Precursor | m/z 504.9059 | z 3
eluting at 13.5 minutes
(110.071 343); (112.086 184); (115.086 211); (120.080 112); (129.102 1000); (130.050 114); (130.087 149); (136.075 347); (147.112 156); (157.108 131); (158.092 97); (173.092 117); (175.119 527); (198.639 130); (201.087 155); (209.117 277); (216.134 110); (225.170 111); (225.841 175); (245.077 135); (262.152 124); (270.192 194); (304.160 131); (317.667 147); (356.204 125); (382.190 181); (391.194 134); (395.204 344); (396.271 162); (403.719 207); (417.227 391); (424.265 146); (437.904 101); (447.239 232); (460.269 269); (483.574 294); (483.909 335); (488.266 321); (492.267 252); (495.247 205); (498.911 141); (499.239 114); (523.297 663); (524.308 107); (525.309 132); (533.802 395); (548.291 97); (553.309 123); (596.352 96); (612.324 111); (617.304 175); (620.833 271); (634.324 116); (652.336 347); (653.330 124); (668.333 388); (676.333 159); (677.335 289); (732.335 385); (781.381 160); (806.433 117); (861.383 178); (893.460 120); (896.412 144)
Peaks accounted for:
- y1 +K, 147.112
- y4 +GYR, 523.297
- y4²⁺, 262.152
- y5 +E, 652.336
- y6 +E, 781.381
- y6²⁺, 391.194
- y7 +D, 896.412
- b2 +RL, 270.192
- b3 +M(ox), 417.227
- b3²⁺, 209.117
- b4 +A, 488.266
- b5 +E, 617.304
- b6 +D, 732.335
- y1-H2O, 129.102
- y1-NH3, 130.087
- y5-H2O, 634.324
- y5-H2O²⁺, 317.667
- y6-H2O²⁺, 382.190
- b4-CH4SO, 424.265
- b5-CH4SO, 553.309
- b6-CH4SO, 668.333
- a4, 460.269
- precursor-CH4SO³⁺, 483.574
- imm(R-NH3), 112.086
- imm(Y), 136.075
- precursor-CH4SO³⁺ 13C, 483.909
First choice: RLM(ox)AEDEEGYRK
Assignment confidence: confident
Other candidates: none close
Elemental formula: C62H101N19O23S
Matched intensity: 52%
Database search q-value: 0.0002
Neutral mass: 1511.696 Da

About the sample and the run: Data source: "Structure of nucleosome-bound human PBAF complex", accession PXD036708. The sample originates from Homo sapiens. The protein sample was treated with trypsin for digestion. The spectra come from Q Exactive, and fragmentation was by HCD.